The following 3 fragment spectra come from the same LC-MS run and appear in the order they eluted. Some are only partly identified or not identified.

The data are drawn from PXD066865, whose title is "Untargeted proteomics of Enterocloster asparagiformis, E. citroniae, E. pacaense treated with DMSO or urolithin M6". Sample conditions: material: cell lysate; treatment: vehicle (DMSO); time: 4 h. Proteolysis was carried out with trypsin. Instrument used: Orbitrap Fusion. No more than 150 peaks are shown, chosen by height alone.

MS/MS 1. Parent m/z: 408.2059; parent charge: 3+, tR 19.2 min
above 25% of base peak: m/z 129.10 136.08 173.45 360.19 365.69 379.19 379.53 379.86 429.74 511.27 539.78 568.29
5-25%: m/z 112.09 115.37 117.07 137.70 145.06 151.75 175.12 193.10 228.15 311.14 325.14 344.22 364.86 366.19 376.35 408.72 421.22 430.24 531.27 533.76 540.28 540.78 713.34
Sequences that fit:
* SGGYKGNNNRR - 0.99
Modified residues: none
Error: -0.3 ppm
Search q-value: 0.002
From protein: RNA-binding protein KhpB (khpB, A0A3E2V1K7)
Peak labels: 175.12 -> y1, 365.69 -> y6++, 429.74 -> y7++, 511.27 -> y8++, 539.78 -> y9++, 360.19 -> y9+++, 568.29 -> y10++, 379.19 -> y10+++, 145.06 -> b2, 713.34 -> y6-NH3, 421.22 -> y7-NH3++, 531.27 -> y9-NH3++, 117.07 -> a2, 112.09 -> Imm-R-NH3, 136.08 -> Imm-Y, 366.19 -> y6++ iso1, 379.53 -> y10+++ iso1, 379.86 -> y10+++ iso2, 430.24 -> y7++ iso1, 540.28 -> y9++ iso1, 540.78 -> y9++ iso2

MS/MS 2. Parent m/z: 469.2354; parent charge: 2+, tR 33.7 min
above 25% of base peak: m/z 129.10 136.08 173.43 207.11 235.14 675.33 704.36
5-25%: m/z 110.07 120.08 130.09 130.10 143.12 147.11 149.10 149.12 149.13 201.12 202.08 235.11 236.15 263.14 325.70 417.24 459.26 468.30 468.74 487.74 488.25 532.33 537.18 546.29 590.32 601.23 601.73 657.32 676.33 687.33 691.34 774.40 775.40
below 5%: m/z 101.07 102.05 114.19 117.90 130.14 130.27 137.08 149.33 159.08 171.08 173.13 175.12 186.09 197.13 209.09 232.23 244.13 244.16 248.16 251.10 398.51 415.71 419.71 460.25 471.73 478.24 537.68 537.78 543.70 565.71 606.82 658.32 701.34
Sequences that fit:
* YVEENGVK - 0.90
Modified residues: none
Error: +1.1 ppm
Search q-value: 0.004
From protein: Glutamate--tRNA ligase (gltX, A0ABV1DAM3)
Peak labels: 147.11 -> y1, 417.24 -> y4, 546.29 -> y5, 675.33 -> y6, 774.40 -> y7, 263.14 -> b2, 129.10 -> y1-H2O, 130.09 -> y1-NH3, 657.32 -> y6-H2O, 235.14 -> a2, 102.05 -> Imm-E, 136.08 -> Imm-Y, 137.08 -> Imm-Y iso1, 236.15 -> a2 iso1, 658.32 -> y6-H2O iso1, 676.33 -> y6 iso1

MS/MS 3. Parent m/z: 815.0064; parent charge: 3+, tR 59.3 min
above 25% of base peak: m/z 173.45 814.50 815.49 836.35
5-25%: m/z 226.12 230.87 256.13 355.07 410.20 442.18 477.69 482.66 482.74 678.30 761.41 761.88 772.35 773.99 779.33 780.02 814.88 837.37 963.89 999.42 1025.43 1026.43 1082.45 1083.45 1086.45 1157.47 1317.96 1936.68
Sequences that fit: unidentified